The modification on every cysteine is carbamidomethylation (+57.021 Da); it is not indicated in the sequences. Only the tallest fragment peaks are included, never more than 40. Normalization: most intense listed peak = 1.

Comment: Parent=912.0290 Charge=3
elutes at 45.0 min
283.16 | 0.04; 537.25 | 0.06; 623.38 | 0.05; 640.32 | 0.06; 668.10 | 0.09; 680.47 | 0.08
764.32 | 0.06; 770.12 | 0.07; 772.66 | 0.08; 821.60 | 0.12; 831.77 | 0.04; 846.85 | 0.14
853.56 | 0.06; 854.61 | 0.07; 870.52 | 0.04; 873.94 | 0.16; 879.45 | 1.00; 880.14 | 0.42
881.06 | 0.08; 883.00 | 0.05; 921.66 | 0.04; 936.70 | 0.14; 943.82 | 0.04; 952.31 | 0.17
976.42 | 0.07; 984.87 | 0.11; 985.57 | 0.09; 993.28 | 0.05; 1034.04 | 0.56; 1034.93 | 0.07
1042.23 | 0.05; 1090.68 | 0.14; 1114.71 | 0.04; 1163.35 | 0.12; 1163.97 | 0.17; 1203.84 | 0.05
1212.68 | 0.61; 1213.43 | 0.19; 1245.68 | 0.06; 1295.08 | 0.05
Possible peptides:
  FYDEIYFDS[+79.9663]DS[+79.9663]EDEDKTVTKK (0.25)
  FYDEIYFDS[+79.9663]DSEDEDKT[+79.9663]VTKK (0.25)
  FYDEIYFDS[+79.9663]DSEDEDKTVT[+79.9663]KK (0.15)
  FYDEIYFDSDS[+79.9663]EDEDKT[+79.9663]VTKK (0.10)
Observed mass: 2733.065 Da
Fragment annotation (best match): 879.45 p-H3PO4^3 | 1212.68 y19^2 | 1034.04 y16^2 | 1163.97 y19-H3PO4^2 | 952.31 y15^2 | 1090.68 y17^2 | 821.60 y13^2 | 984.87 y16-H3PO4^2 | 668.10 b5 | 680.47 y11^2 | 772.66 y13-H3PO4^2 | 537.25 b4-H2O | 640.32 a5 | 1245.68 b20-H3PO4^2 | 283.16 a2

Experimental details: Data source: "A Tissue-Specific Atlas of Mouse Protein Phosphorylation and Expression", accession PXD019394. Source species: Mus musculus. Part of a tissue atlas of mouse protein expression and phosphorylation across nine tissues. These runs hold brain protein expression profiled by GeLC-MS, with 12 gel slices, and testis phosphoproteome profiled by SCX fractionation and IMAC enrichment, with 12 fractions each injected twice. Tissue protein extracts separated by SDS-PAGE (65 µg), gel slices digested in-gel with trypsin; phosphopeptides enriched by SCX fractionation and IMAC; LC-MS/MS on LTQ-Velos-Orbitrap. Experimental condition: run type: fraction series; material: testis; extract: phosphopeptides, SCX-IMAC enrichment; fraction: 9. Digestion of the proteins employed trypsin. Fragmentation mode: CID. Fragments were measured at unit resolution, so match them within 0.5 m/z.